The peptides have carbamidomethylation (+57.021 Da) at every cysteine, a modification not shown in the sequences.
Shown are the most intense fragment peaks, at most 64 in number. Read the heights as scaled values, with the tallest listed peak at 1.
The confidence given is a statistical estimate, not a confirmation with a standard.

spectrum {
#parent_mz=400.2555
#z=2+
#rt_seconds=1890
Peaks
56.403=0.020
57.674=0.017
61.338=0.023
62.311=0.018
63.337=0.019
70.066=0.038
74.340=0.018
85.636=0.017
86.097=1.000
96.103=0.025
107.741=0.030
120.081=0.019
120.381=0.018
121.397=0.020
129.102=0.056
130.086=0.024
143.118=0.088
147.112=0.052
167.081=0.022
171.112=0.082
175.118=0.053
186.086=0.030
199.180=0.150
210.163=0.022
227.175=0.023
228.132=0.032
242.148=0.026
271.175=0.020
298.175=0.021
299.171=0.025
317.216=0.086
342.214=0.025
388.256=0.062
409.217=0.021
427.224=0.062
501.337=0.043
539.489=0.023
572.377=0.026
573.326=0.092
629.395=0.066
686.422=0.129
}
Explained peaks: 147.112 -> y1, 317.216 -> y3, 388.256 -> y4, 501.337 -> y5, 572.377 -> y6, 629.395 -> y7, 686.422 -> y8, 171.112 -> b2, 228.132 -> b3, 299.171 -> b4, 129.102 -> y1-H2O, 130.086 -> y1-NH3, 143.118 -> a2, 271.175 -> a4, 186.086 -> int GGA, 242.148 -> int GAI, 86.097 -> imm(L/I)
Best hit: LGGAIAGLK (prob. 99%)
PTMs: none
Molecular formula: C36H66N10O10
Error: +0.1 ppm
Matched intensity: 70%
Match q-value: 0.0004
Protein: Cytochrome b5 heme-binding domain-containing protein (ASPBRDRAFT_126574, A0A1L9UHI3)
Protein's organism: Aspergillus brasiliensis
Precursor neutral mass: 798.496 Da

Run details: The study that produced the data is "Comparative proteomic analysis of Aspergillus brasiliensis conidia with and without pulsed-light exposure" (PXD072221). Material from Aspergillus brasiliensis CBS 101740 was analysed. Recorded for this sample: strain: CBS 101740; material: conidia; treatment: untreated control; dose: 0 J/cm2. Proteins were digested with trypsin. Analysis was carried out on Q Exactive HF.